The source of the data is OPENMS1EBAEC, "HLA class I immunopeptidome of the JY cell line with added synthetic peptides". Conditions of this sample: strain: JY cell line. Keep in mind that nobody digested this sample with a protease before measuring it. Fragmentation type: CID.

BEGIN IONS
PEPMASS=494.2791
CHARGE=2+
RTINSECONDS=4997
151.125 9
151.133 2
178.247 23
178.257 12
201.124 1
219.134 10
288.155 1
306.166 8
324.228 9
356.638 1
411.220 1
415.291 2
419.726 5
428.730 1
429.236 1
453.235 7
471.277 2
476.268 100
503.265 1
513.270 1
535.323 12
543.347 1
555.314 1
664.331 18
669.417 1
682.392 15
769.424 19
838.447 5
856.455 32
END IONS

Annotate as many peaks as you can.
| m/z | ion |
|---|---|
| 219.134 | y2 +SL |
| 306.166 | y3 +S |
| 453.235 | y4 +F |
| 664.331 | y6 +PN |
| 324.228 | b3 +LPL |
| 535.323 | b5 +PN |
| 682.392 | b6 +F |
| 769.424 | b7 +S |
| 856.455 | b8 +S |
| 201.124 | y2-H2O |
| 288.155 | y3-H2O |
| 838.447 | b8-H2O |

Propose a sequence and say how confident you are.
LPLPNFSSL
Chance of being right: 99%

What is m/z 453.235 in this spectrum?
The signal at m/z 453.235 corresponds to y4, namely the last 4 residues (FSSL), charge 1+.